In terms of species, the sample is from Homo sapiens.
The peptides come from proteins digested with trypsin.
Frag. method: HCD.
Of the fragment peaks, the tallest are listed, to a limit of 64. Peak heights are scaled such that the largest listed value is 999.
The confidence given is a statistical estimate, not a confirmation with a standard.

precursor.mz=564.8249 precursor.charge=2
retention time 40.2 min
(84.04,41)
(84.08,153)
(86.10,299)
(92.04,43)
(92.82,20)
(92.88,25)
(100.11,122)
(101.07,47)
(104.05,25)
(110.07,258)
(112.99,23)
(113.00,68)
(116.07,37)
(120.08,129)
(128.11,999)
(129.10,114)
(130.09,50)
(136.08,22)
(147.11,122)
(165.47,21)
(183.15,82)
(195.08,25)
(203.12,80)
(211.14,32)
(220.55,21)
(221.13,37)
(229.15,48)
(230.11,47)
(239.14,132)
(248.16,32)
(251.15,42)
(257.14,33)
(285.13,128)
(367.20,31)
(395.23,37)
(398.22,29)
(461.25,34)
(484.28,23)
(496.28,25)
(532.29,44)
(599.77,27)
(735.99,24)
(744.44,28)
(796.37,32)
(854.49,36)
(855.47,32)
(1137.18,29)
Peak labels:
84.04 imm. Q-NH3
84.08 imm. K-NH3
86.10 imm. L/I
101.07 imm. Q
110.07 imm. H
120.08 imm. F
128.11 a(1)
129.10 y(1)-H2O
130.09 y(1)-NH3
147.11 y(1)
229.15 a(2)
230.11 TQ internal
239.14 b(2)-H2O
248.16 y(2)
251.15 LH internal
285.13 HF internal
367.20 b(3)-H2O
395.23 y(3)
398.22 LHF internal
484.28 b(4)
532.29 y(4)
744.44 y(6)
854.49 y(7)-H2O
855.47 y(7)-NH3
Candidate sequences: {"[Acetyl]-ITQVLHFTK": 0.99}
PTMs: acetylation on the N-terminus; Error: +1.2 ppm; Intensity explained: 77%; Bonds covered: 6 of 8; Neutral mass: 1127.635 Da